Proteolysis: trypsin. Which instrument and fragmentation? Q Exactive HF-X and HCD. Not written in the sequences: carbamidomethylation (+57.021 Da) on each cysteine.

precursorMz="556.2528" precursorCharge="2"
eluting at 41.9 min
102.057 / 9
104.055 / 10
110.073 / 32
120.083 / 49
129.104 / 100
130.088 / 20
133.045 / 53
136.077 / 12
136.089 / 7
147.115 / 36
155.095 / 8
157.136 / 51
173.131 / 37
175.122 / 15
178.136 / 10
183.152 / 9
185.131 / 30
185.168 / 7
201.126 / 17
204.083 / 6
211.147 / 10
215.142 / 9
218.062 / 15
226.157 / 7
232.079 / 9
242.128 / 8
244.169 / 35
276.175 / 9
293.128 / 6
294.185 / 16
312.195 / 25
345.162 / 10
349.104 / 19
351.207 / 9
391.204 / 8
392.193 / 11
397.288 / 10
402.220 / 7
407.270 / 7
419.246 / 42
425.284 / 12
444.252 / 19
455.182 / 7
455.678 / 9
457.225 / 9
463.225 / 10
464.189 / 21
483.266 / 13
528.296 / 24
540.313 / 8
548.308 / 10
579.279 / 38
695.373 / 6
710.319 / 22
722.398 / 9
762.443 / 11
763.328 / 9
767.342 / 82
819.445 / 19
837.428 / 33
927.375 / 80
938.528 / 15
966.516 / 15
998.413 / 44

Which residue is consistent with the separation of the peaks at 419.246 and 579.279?
Delta = 160.033; match: cysteine (C) with carbamidomethylation (residue mass 160.031).

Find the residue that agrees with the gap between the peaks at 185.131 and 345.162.
The gap is 160.031, which matches cysteine (C) with carbamidomethylation, residue mass 160.031.

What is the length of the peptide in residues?
It has 9 residues.

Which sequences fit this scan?
IACGMCPFR
Match confidence: firm, 99%
Next best: none found

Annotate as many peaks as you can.
| m/z | ion |
|---|---|
| 767.342 | y6 |
| 927.375 | y7 |
| 133.045 | imm C(cam) |
| 157.136 | a2 |
| 120.083 | imm F |
| 998.413 | y8 |
| 419.246 | y3 |
| 579.279 | y4 |
| 185.131 | b2 |
| 710.319 | y5 |
| 464.189 | y7^2 |
| 349.104 | int(CGM) |
| 175.122 | y1 |
| 104.055 | imm M |
| 345.162 | b3 |
| 455.678 | y7-NH3^2 |
| 402.220 | y3-NH3 |

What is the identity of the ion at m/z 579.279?
m/z 579.279 represents y4, namely the last 4 residues (CPFR), charge 1+.